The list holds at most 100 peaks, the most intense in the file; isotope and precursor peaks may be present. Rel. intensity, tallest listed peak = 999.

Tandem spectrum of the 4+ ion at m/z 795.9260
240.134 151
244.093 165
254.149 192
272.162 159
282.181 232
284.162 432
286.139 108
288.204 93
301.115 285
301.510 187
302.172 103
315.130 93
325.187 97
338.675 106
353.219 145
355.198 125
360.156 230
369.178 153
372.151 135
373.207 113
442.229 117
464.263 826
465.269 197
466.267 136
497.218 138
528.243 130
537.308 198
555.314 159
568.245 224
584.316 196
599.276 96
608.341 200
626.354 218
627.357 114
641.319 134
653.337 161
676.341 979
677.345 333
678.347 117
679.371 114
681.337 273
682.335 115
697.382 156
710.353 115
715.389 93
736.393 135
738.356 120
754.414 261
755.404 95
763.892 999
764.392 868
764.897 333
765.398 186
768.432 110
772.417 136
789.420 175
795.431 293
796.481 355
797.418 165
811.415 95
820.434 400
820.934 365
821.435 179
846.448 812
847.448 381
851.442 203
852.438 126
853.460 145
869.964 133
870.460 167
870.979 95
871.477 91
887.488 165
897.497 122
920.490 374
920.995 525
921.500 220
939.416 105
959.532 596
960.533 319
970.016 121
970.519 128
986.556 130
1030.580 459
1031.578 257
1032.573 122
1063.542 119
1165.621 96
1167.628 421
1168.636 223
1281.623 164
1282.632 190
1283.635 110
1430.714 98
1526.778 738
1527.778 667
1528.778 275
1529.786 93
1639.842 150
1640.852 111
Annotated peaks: 464.263 = y4, 676.341 = y6, 338.675 = y6(2+), 789.420 = y7, 846.448 = y8, 959.532 = y9, 1030.580 = y10, 1167.628 = y11, 584.316 = y11(2+), 1526.778 = y14, 763.892 = y14(2+), 1639.842 = y15, 820.434 = y15(2+), 869.964 = y16(2+), 920.490 = y17(2+), 970.016 = y18(2+), 302.172 = b3, 373.207 = b4, 715.389 = b8, 772.417 = b9, 811.415 = y15-H2O(2+), 284.162 = b3-H2O, 355.198 = b4-H2O, 442.229 = b5-H2O, 555.314 = b6-H2O, 626.354 = b7-H2O, 697.382 = b8-H2O, 754.414 = b9-H2O, 244.093 = GAD internal, 254.149 = TVA-H2O internal, 272.162 = TVA internal, 286.139 = DAV internal, 301.115 = GGAD internal, 315.130 = GADA internal, 360.156 = PFD internal, 497.218 = PFDH internal, 681.337 = PFDHAL internal, 465.269 = y4 M+1, 627.357 = b7-H2O M+1, 677.345 = y6 M+1, 678.347 = y6 M+2, 682.335 = PFDHAL internal M+1, 764.392 = y14(2+) M+1, 764.897 = y14(2+) M+2, 765.398 = y14(2+) M+3, 820.934 = y15(2+) M+1, 821.435 = y15(2+) M+2, 847.448 = y8 M+1, 870.460 = y16(2+) M+1, 920.995 = y17(2+) M+1, 921.500 = y17(2+) M+2, 960.533 = y9 M+1, 970.519 = y18(2+) M+1, 1031.578 = y10 M+1, 1032.573 = y10 M+2, 1168.636 = y11 M+1, 1527.778 = y14 M+1, 1528.778 = y14 M+2, 1529.786 = y14 M+3, 1640.852 = y15 M+1
Top hit: TTVASLAAGVGGADAVTVLPFDHALGLPDAFAR (0.99)
Calculated monoisotopic mass: 3179.6615 Da
Share of listed intensity explained: 75%
Cleavages seen: 16 of 32
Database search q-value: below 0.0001
Organism: Streptomyces peucetius
Measured neutral mass: 3179.675 Da
Stretches of unproven order: T1-V3, S5-A8, V10-A15, P20-D22, P28-D29, A30-R33

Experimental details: Sample: Streptomyces peucetius subsp. caesius. Cleavage enzyme: trypsin. Instrument and fragmentation method: Q Exactive HF, HCD.